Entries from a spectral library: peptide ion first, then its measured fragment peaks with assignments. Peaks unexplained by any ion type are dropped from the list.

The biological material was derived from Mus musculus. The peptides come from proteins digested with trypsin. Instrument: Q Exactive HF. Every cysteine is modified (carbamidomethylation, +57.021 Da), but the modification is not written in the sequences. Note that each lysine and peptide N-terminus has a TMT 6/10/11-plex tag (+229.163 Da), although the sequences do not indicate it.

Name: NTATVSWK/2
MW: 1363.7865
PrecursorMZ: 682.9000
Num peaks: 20
230.1706 100 tag ion
316.2184 9 a1
344.2135 22 b1
376.2762 39 y1
417.2663 11 a2
445.2615 18 b2
488.3044 6 a3
516.2992 20 b3
562.3563 18 y2
589.3531 7 a4
599.3361 9 b4-H2O
617.3466 28 b4
649.3882 28 y3
688.4245 5 a5
698.4055 7 b5-H2O
716.4157 13 b5
748.4587 8 y4
803.4479 13 b6
849.5073 7 y5
920.5417 6 y6
P(correct): 0.90

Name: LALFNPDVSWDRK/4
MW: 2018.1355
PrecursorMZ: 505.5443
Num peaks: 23
120.0812 100 imm F
159.0920 9 imm W
185.0923 6 PD-CO internal
187.1079 5 VS internal
213.0874 15 PD internal
230.1705 53 tag ion
266.6924 17 y2(2+)
315.2594 13 a1
343.2545 32 b1
376.2763 26 y1
386.2967 12 a2
414.2919 82 b2
460.7622 8 y5(2+)
499.3821 10 a3
510.2964 31 y6(2+)
515.3490 4 y2-NH3
527.3763 61 b3
567.8102 18 y7(2+)
616.3369 25 y8(2+)
630.3778 10 y3-NH3
646.4481 3 a4
674.4442 15 b4
903.4893 5 y5-NH3
P(correct): 0.99

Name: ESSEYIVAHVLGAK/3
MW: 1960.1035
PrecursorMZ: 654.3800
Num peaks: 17
102.0556 6 imm E
110.0718 73 imm H
136.0760 20 imm Y
209.1037 8 AH internal
230.1705 100 tag ion
308.1723 6 VAH internal
376.2762 54 y1
447.3138 7 y2
504.3351 29 y3
617.4193 40 y4
662.3206 36 b4
716.4885 13 y5
797.3904 8 a5
825.3845 57 b5
938.4688 40 b6
1037.5372 20 b7
1108.5748 17 b8
P(correct): 0.99

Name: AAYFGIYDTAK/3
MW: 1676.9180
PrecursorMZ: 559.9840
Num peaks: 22
120.0812 42 imm F
136.0760 99 imm Y
230.1705 90 tag ion
251.1027 5 YD-CO internal
273.2129 10 a1
279.0983 7 YD internal
301.2079 20 b1
344.2489 10 a2
372.2451 46 b2
376.2762 82 y1
447.3136 39 y2
507.3138 19 a3
535.3088 68 b3
548.3614 35 y3
645.3760 8 y4-H2O
654.3830 13 a4
663.3899 27 y4
682.3777 34 b4
739.3995 100 b5
824.4905 15 a6
826.4495 8 y5
852.4849 11 b6
P(correct): 0.99

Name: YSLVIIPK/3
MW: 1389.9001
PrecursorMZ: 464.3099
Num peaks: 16
230.1707 51 tag ion
237.1684 18 y2(2+)
365.2393 4 a1
376.2763 58 y1
393.2340 18 b1
452.2719 4 a2
462.2553 6 b2-H2O
473.3296 100 y2
480.2666 39 b2
565.3560 21 a3
575.3414 8 b3-H2O
593.3513 85 b3
664.4256 14 a4
692.4197 75 b4
777.5085 2 a5
805.5033 12 b5
P(correct): 0.99